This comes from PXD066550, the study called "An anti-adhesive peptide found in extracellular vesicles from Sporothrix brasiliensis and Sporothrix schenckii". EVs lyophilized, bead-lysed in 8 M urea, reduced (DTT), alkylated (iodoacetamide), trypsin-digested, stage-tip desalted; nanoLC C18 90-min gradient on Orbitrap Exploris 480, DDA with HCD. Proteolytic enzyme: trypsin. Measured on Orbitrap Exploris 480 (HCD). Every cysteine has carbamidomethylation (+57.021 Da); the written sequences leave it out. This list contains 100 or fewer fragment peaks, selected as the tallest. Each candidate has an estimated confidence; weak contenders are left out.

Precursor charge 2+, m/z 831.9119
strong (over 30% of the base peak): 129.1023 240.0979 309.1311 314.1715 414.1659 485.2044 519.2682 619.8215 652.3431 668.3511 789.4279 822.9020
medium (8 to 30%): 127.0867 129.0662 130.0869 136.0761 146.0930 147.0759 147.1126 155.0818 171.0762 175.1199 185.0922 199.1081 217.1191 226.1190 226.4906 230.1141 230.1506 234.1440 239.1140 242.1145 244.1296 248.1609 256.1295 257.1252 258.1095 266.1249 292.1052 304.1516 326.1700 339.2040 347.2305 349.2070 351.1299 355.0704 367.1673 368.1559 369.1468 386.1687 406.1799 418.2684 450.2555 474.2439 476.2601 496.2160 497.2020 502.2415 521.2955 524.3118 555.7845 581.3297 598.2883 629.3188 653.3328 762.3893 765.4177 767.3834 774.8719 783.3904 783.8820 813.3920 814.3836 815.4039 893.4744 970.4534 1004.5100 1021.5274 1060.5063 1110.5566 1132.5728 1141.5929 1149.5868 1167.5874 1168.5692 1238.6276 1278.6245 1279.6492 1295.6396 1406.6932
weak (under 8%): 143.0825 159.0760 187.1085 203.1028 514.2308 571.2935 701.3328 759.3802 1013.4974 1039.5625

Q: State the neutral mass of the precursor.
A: The value is 1661.809 Da, the product of (m/z − 1.00728) and 2.

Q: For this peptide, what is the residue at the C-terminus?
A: Lysine (K)

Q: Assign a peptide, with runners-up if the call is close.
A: QQQEQQQLMATTTK
ID confidence: 0.99

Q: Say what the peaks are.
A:
147.1126 y1
248.1609 y2
349.2070 y3
450.2555 y4
521.2955 y5
652.3431 y6
765.4177 y7
893.4744 y8
1021.5274 y9
1149.5868 y10
1278.6245 y11
1406.6932 y12
257.1252 b2
514.2308 b4
129.1023 y1-18
130.0869 y1-17
230.1506 y2-18
1004.5100 y9-17
1132.5728 y10-17
759.3802 y13-17^2
239.1140 b2-18
240.0979 b2-17
367.1673 b3-18
368.1559 b3-17
496.2160 b4-18
497.2020 b4-17
822.9020 parent-18^2
304.1516 int TTT
386.1687 int QQE